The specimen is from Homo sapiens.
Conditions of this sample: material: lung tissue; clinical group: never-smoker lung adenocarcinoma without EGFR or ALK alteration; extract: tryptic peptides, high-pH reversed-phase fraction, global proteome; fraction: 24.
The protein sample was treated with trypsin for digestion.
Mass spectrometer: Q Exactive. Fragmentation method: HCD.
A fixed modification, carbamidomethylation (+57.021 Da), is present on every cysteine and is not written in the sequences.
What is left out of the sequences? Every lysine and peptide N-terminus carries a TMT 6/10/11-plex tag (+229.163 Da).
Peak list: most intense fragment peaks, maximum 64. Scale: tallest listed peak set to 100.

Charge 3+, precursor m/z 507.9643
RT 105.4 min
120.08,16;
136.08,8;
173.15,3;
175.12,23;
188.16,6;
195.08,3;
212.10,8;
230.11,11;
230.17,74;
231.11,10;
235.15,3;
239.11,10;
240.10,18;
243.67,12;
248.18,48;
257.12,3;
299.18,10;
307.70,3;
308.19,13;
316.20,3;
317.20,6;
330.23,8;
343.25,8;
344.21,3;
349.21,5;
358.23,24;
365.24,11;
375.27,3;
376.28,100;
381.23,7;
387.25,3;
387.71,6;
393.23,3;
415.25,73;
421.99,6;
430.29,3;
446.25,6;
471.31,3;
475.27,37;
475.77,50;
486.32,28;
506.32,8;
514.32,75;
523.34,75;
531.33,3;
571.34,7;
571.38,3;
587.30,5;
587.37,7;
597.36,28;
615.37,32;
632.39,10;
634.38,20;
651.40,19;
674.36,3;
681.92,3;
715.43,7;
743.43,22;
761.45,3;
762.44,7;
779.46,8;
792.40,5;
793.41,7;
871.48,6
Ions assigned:
imm. F 120.08
internal TQ-H2O 212.10
internal TQ 230.11
intact tag 230.17
internal QQ 257.12
a(1) 330.23
b(1) 358.23
y(1) 376.28
a(2) 387.25
b(2) 415.25
a(3) 486.32
y(2)-NH3 506.32
b(3) 514.32
y(2) 523.34
a(4) 587.37
b(4)-H2O 597.36
b(4) 615.37
y(3)-NH3 634.38
y(3) 651.40
a(5) 715.43
b(5) 743.43
y(4)-H2O 761.45
y(4)-NH3 762.44
y(4) 779.46
b(6) 871.48
Putative IDs: {"QGVTQQQFK": "confident, 99%"}
Matched intensity: 64%
Cleavages seen: 8 of 8
Source protein: Proteasome activator complex subunit 4 (PSME4, Q14997)
Observed mass: 1520.871 Da
Order not fixed by the main ion series: none